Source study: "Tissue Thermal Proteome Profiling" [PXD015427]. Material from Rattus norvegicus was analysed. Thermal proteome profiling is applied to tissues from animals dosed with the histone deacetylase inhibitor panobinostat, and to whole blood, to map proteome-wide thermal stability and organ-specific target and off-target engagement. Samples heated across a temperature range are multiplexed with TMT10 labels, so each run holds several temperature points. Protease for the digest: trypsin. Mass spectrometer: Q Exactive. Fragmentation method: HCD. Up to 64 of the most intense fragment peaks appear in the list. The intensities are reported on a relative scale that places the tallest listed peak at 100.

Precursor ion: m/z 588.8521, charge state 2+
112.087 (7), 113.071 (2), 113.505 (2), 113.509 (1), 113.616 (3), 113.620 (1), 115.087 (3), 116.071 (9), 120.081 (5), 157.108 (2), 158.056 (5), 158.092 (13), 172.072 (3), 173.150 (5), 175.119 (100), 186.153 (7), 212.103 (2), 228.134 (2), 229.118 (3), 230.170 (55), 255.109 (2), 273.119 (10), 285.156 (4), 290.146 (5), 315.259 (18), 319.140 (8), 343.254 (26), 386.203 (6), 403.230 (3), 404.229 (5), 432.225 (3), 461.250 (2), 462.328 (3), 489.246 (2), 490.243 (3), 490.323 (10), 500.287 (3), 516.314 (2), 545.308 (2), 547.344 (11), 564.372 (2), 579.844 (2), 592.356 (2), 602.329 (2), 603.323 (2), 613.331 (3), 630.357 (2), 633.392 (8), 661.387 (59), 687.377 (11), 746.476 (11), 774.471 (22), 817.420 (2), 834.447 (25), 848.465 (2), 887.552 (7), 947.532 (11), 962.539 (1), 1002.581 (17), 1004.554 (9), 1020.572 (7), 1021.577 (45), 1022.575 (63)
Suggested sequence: [+229.1629]-LFGNILDR 99%
Elemental formula: C51[13C]4H90N13[15N]O14; Bonds covered: 7 of 7; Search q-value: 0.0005; From protein: DNA (cytosine-5)-methyltransferase 1 (Dnmt1, Q9Z330); Residues: 1569-1576; Order not fixed by the main ion series: none
Assigned peaks:
112.087 7 immonium R-NH3
113.071 2 n/a
113.505 2 n/a
113.509 1 n/a
113.616 3 n/a
113.620 1 n/a
115.087 3 n/a
116.071 9 n/a
120.081 5 immonium F
157.108 2 y1-H2O
158.056 5 n/a
158.092 13 y1-NH3
172.072 3 internal GN
173.150 5 n/a
175.119 100 y1
186.153 7 n/a
212.103 2 n/a
228.134 2 internal NI
229.118 3 internal LD
230.170 55 whole tag
255.109 2 n/a
273.119 10 y2-NH3
285.156 4 internal GNI
290.146 5 y2
315.259 18 a1
319.140 8 internal FGN
343.254 26 b1
386.203 6 y3-NH3
403.230 3 y3
404.229 5 n/a
432.225 3 internal FGNI
461.250 2 n/a
462.328 3 a2
489.246 2 n/a
490.243 3 n/a
490.323 10 b2
500.287 3 n/a
516.314 2 y4
545.308 2 n/a
547.344 11 b3
564.372 2 n/a
579.844 2 precursor-H2O++
592.356 2 n/a
602.329 2 n/a
603.323 2 n/a
613.331 3 y5-NH3
630.357 2 y5
633.392 8 a4
661.387 59 b4
687.377 11 y6
746.476 11 a5
774.471 22 b5
817.420 2 y7-NH3
834.447 25 y7
848.465 2 n/a
887.552 7 b6
947.532 11 n/a
962.539 1 n/a
1002.581 17 b7
1004.554 9 n/a
1020.572 7 n/a
1021.577 45 n/a
1022.575 63 n/a